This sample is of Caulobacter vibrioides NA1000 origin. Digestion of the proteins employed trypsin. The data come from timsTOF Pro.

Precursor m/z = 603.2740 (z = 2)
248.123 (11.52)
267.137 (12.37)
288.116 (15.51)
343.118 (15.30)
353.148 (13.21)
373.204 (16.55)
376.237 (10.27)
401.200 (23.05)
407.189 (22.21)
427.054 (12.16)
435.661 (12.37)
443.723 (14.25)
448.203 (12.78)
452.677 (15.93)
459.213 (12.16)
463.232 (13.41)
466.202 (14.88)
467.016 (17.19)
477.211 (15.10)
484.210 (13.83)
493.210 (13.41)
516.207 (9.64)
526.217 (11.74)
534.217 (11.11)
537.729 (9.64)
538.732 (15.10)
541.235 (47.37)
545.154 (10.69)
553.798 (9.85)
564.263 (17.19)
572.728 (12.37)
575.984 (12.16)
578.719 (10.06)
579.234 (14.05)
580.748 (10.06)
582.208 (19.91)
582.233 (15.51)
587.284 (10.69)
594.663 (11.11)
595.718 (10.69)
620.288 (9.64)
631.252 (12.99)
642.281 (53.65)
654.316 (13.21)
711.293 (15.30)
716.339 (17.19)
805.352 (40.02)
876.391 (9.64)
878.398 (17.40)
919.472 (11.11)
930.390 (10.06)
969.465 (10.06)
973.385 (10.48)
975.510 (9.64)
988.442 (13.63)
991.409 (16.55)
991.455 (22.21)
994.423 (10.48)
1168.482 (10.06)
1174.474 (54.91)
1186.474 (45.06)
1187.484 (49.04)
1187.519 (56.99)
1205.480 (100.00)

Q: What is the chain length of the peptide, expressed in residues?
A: 12 residues in total.

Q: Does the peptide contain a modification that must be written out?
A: No modifications to list.

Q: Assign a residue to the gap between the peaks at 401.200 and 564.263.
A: They sit 163.063 apart, and that matches tyrosine (Y) (residue mass 163.063).

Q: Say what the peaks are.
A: 484.210 [y5+], 541.235 [y6+ +G], 642.281 [y7+ +T], 805.352 [y8+ +Y], 876.391 [y9+ +A], 991.409 [y10+ +D], 401.200 [b4+], 564.263 [b5+ +Y], 466.202 [y5-H2O+], 973.385 [y10-H2O+], 537.729 [y11-H2O++], 373.204 [a4+], 288.116 [int TDA]

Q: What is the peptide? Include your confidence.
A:
  LTDAYTGGHAAE - very high, 99%